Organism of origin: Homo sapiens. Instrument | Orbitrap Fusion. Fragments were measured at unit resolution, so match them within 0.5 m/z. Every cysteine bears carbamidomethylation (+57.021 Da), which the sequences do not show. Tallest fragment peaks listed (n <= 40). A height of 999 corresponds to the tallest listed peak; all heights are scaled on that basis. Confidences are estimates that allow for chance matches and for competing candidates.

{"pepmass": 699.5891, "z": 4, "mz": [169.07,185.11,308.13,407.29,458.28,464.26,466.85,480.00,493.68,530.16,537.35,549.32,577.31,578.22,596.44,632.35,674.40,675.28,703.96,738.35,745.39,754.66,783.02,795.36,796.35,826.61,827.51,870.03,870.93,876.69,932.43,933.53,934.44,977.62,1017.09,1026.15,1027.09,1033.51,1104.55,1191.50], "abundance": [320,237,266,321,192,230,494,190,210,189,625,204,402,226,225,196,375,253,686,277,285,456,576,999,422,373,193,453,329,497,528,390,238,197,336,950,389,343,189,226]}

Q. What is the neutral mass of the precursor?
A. It is 2794.327 Da, since (m/z − 1.00728) × 4 gives that value.

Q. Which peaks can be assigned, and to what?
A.
mz,ion
185.11,y1
537.35,y5
738.35,y8
795.36,y9
932.43,y10
466.85,y10 2+
1033.51,y11
1104.55,y12
1191.50,y13
596.44,y13 2+
703.96,y16 2+
754.66,y17 2+
783.02,y18 2+
826.61,y19 2+
870.03,y20 2+
977.62,y23 2+
1026.15,y24 2+
876.69,y29 3+
169.07,b2
632.35,b6
745.39,b7
493.68,b10 2+
796.35,y9 M+1
933.53,y10 M+1

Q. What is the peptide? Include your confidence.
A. APPQTHLPSGASSGTGSASATHGGGSPPGTR(+10.01)
Probability: 99%

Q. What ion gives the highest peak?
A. You are looking at y9 at m/z 795.36, which corresponds to the last 9 residues (GGGSPPGTR), charge 1+.

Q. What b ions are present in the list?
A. b2, b6, b7 and b10.